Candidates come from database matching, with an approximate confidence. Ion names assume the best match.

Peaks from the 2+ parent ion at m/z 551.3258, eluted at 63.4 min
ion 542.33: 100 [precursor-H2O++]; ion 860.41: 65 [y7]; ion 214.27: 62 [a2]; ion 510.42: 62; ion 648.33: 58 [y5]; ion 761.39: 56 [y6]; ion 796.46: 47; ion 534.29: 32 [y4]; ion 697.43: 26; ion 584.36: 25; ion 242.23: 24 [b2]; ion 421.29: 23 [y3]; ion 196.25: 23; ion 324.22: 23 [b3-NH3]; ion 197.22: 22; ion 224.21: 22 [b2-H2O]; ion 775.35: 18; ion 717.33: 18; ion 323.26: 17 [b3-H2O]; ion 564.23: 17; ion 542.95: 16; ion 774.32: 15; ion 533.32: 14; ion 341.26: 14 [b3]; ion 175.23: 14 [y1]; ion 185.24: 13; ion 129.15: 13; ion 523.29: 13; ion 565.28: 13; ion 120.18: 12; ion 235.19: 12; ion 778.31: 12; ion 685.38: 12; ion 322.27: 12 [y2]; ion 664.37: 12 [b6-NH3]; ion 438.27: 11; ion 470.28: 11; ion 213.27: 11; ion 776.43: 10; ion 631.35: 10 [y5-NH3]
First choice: QIVLNLVM(ox)R
Estimated probability: 0.99
Formula: C48H88N14O13S
Monoisotopic mass: 1100.6376 Da
Mass error: -0.5 ppm
Intensity explained: 55%
Bonds covered: 7 of 8
Species: Salmonella phage
Precursor neutral mass: 1100.637 Da
Residues whose order the peaks leave open: Q1-I2

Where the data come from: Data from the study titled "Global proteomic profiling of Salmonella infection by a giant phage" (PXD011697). The material is from Salmonella phage SPN3US. Sample details: material: cells; medium: M9CA medium with glucose. The sample was digested using trypsin. Acquisition was done on Orbitrap Fusion Lumos. The fragment scans are low resolution (about ±0.5 m/z).